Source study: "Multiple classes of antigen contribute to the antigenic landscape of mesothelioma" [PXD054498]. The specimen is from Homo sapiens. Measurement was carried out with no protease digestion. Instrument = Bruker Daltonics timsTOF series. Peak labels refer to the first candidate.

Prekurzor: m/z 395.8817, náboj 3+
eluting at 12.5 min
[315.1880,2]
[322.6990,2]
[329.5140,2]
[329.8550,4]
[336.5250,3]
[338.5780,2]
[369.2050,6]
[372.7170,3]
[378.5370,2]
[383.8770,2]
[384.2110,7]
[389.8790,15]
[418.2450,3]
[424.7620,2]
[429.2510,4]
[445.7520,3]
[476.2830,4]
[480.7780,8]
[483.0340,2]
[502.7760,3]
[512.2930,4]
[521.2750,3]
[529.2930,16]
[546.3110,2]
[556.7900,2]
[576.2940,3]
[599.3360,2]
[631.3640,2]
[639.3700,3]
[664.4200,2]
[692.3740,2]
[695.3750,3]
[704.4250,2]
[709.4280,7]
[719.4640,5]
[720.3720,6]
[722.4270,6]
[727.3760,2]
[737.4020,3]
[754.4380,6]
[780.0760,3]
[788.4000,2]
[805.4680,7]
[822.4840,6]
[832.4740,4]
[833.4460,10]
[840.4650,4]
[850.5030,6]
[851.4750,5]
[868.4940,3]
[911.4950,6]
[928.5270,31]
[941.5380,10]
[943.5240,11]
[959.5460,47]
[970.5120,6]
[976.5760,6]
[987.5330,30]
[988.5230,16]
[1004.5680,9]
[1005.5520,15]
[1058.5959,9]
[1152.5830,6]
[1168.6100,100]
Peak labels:
| m/z | ion |
|---|---|
| 372.7170 | y5^2 |
| 429.2510 | y6^2 |
| 928.5270 | y7 |
| 529.2930 | y8^2 |
| 754.4380 | b6 |
| 1004.5680 | b8 |
| 502.7760 | b8^2 |
| 727.3760 | y5-NH3 |
| 840.4650 | y6-NH3 |
| 911.4950 | y7-NH3 |
| 737.4020 | b6-NH3 |
| 369.2050 | b6-NH3^2 |
| 850.5030 | b7-NH3 |
| 987.5330 | b8-NH3 |
| 976.5760 | a8 |
| 389.8790 | precursor-H2O^3 |
| 988.5230 | b8-NH3 M+1 |
Potential peptides:
* QEALRRLHY (very strong)
PTMs: none | Formula: C52H84N18O14 | Theoretical neutral mass: 1184.6414 Da | Share of listed intensity explained: 32% | Cleavages seen: 6 of 8 | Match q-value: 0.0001 | Protein match: L-amino-acid oxidase (IL4I1, Q96RQ9) | Observed mass: 1184.623 Da | Stretches of unproven order: L7-H8